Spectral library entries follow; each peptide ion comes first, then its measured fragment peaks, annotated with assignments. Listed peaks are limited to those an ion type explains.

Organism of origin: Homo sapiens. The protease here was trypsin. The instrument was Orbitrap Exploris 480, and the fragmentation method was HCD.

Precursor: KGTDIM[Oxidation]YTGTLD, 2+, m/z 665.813
136.076 ... 100% = immonium Y
186.124 ... 49% = b2
247.130 ... 65% = y2
515.277 ... 30% = b5
662.323 ... 47% = b6
825.385 ... 52% = b7
926.430 ... 31% = b8
983.446 ... 32% = b9
1020.495 ... 33% = b10-CH4SO
1066.490 ... 91% = b10-H2O
1084.497 ... 70% = b10
Probability: 99%